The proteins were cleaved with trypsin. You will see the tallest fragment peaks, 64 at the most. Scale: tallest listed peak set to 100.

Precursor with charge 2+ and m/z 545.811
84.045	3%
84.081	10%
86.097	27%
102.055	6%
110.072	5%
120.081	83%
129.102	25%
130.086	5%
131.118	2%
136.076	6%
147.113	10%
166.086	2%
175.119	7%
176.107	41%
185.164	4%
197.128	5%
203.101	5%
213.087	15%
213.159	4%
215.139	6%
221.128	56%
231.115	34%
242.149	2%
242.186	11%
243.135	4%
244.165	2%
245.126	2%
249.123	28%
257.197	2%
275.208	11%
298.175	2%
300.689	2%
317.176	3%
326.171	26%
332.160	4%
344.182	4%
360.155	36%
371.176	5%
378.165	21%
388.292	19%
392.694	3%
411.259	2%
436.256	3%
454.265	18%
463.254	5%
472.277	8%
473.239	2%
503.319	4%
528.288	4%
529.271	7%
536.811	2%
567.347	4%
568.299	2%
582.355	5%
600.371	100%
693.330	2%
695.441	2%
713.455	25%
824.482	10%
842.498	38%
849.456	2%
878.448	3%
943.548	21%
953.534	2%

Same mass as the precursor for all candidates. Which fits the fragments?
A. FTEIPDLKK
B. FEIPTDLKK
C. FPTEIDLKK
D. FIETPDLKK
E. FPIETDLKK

A = FTEIPDLKK. b and y ions with a match: 12 for A, 6 for B, 7 for C, 8 for D and 7 for E.

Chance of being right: 99%
Peak annotations: [(84.05, "Imm-E-18"), (84.08, "Imm-K-17"), (86.10, "Imm-L/I"), (102.06, "Imm-E"), (120.08, "Imm-F"), (129.10, "y1-18"), (130.09, "y1-17"), (147.11, "y1"), (213.09, "internal PD"), (215.14, "internal EI-28"), (221.13, "a2"), (231.12, "b2-18"), (242.19, "internal LK"), (243.14, "internal EI"), (249.12, "b2"), (257.20, "y2-18"), (275.21, "y2"), (300.69, "y5^2"), (326.17, "internal IPD"), (344.18, "internal TEI"), (360.16, "b3-18"), (378.17, "b3"), (388.29, "y3"), (454.27, "internal PDLK"), (472.28, "y8^2"), (473.24, "b4-18"), (503.32, "y4"), (536.81, "precursor-18^2"), (582.36, "y5-18"), (600.37, "y5"), (695.44, "y6-18"), (713.46, "y6"), (824.48, "y7-18"), (842.50, "y7"), (943.55, "y8")]